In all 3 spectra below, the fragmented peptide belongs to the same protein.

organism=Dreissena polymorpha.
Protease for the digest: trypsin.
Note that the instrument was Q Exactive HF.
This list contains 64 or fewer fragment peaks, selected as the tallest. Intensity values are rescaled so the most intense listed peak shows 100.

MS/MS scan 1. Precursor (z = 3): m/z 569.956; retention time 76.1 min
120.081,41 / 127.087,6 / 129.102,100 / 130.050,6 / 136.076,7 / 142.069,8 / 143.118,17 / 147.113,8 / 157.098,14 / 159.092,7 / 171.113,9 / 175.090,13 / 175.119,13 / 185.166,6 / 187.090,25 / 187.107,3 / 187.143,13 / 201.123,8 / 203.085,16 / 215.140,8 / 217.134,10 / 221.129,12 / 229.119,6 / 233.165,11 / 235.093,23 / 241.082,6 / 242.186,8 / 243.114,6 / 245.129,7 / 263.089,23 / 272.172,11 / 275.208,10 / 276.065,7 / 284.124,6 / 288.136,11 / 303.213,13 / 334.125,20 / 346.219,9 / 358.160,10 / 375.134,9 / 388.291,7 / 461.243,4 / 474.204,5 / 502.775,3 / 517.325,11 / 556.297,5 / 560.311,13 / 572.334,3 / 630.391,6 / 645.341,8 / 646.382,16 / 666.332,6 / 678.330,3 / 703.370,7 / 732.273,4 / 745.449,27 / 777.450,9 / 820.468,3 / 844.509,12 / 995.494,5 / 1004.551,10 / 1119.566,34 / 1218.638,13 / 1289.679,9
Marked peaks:
- 147.113: y1
- 275.208: y2
- 388.291: y3
- 517.325: y4
- 646.382: y5
- 745.449: y6
- 844.509: y7
- 1004.551: y8
- 502.775: y8^2+
- 1119.566: y9
- 1218.638: y10
- 1289.679: y11
- 645.341: y11^2+
- 157.098: b2
- 288.136: b3
- 129.102: a2
- 334.125: int(MMA)
- 358.160: int(VEE)
- 375.134: int(VDC[Carbamidomethyl])
- 474.204: int(VDC[Carbamidomethyl]V)
Suggested sequence: GVMMAVDC[Carbamidomethyl]VVEELKK
Chance of being right: 99%

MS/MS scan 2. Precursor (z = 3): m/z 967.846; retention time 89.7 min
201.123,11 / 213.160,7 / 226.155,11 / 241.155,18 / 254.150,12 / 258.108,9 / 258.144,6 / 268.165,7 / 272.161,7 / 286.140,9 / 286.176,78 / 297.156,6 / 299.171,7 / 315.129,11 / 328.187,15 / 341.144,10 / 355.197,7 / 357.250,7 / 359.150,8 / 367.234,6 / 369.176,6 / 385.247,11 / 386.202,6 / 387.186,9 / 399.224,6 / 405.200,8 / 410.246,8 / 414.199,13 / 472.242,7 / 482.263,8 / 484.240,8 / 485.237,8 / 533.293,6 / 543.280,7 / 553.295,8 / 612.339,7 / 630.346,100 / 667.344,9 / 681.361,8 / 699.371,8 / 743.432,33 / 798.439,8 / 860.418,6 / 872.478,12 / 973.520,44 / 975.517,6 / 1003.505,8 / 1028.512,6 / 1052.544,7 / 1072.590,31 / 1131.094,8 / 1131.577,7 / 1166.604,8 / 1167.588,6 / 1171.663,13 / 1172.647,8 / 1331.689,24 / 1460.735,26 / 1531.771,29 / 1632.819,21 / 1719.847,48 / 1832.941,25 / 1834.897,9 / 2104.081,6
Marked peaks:
- 405.200: y3
- 533.293: y4
- 630.346: y5
- 743.432: y6
- 872.478: y7
- 973.520: y8
- 1072.590: y9
- 1171.663: y10
- 1331.689: y11
- 1460.735: y12
- 1531.771: y13
- 1632.819: y14
- 1719.847: y15
- 860.418: y15^2+
- 1832.941: y16
- 2104.081: y19
- 1052.544: y19^2+
- 286.176: b3
- 385.247: b4
- 699.371: b8
- 798.439: b9
- 258.144: y2-H2O
- 387.186: y3-H2O
- 612.339: y5-H2O
- 268.165: b3-H2O
- 367.234: b4-H2O
- 482.263: b5-H2O
- 553.295: b6-H2O
- 681.361: b8-H2O
- 357.250: a4
- 201.123: int(SL)
- 213.160: int(LV)
- 226.155: int(PK)
- 254.150: int(ASL-H2O)
- 258.108: int(DAA)
- 272.161: int(ASL)
- 286.140: int(VDA)
- 299.171: int(AAGV)
- 315.129: int(DAAG)
- 328.187: int(LVD)
- 355.197: int(PKE)
- 399.224: int(ALVD)
- 484.240: int(PKEE)
Suggested sequence: TALVDAAGVASLLSTAEC[Carbamidomethyl]VVTELPKEEK
Chance of being right: 99%

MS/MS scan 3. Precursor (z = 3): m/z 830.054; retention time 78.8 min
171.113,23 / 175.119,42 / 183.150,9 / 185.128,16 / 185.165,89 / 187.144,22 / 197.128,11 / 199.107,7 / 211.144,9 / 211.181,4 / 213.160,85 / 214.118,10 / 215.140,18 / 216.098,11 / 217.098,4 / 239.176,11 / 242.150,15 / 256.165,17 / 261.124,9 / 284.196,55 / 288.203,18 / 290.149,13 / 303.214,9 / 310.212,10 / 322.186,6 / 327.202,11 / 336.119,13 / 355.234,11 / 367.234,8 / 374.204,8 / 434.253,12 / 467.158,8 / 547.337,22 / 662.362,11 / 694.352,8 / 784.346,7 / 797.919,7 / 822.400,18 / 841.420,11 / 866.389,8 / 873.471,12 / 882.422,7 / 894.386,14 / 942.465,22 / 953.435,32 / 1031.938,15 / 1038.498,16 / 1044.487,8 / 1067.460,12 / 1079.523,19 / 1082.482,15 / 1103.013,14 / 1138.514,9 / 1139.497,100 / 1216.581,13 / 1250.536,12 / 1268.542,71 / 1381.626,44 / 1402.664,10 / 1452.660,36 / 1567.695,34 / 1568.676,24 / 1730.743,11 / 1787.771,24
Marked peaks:
- 175.119: y1
- 303.214: y2
- 434.253: y3
- 547.337: y4
- 662.362: y5
- 822.400: y6
- 953.435: y7
- 1082.482: y8
- 1139.497: y9
- 1268.542: y10
- 1381.626: y11
- 1452.660: y12
- 1567.695: y13
- 784.346: y13^2+
- 1730.743: y14
- 1787.771: y15
- 894.386: y15^2+
- 1031.938: y18^2+
- 1067.460: y19^2+
- 213.160: b2
- 284.196: b3
- 355.234: b4
- 1250.536: y10-H2O
- 185.165: a2
- 185.128: int(LA)
- 214.118: int(AAA)
- 216.098: int(AGS)
- 256.165: int(LAA)
- 327.202: int(LAAA)
- 336.119: int(GYD)
- 467.158: int(MGYD)
Suggested sequence: VLAAAGSMGYDALEGEMC[Carbamidomethyl]DLMKR
Chance of being right: 99%

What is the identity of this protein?
Heat shock protein 60 (DPMN_062056, A0A9D4HIY9).

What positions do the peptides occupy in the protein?
GVMMAVDCVVEELKK (148-162), VLAAAGSMGYDALEGEMCDLMKR (499-521), TALVDAAGVASLLSTAECVVTELPKEEK (532-559).

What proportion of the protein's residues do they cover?
Coverage by residue: 66 of 580 (11%).